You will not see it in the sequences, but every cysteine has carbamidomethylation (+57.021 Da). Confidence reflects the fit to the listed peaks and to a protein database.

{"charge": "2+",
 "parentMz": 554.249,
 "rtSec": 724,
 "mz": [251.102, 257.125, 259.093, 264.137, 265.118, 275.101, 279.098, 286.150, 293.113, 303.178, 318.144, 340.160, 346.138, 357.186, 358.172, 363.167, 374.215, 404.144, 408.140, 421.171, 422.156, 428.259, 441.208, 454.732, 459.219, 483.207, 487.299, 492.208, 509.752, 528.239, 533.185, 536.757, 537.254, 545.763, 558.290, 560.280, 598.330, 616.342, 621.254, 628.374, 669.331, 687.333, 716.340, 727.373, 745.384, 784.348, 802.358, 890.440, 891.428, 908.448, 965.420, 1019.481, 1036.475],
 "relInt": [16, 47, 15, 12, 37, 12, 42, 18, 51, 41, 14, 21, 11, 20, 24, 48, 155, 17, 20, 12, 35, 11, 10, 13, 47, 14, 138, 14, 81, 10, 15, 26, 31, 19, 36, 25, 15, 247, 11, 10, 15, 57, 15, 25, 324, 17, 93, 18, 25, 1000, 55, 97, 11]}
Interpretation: AAYDEVTTHT [90%]
Monoisotopic mass: 1106.4880 Da
Bond coverage: 7 of 9
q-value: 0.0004
Source protein: Phosphatidylserine decarboxylase proenzyme (psd, Q1D614)
Residues: 210-219
Organism: Myxococcus xanthus
Precursor neutral mass: 1106.483 Da
Specificity: one end was not made by the enzyme
Peaks accounted for: 257.125: y(2) | 358.172: y(3) | 459.219: y(4) | 558.290: y(5) | 687.333: y(6) | 802.358: y(7) | 965.420: y(8) | 421.171: b(4) | 340.160: y(3)-H2O | 441.208: y(4)-H2O | 784.348: y(7)-H2O

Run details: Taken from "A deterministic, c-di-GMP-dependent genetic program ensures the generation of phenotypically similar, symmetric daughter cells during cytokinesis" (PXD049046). The biological source of the sample is Myxococcus xanthus. Proteins were proteolysed with trypsin. MS/MS on Orbitrap Exploris 480, fragmentation by HCD.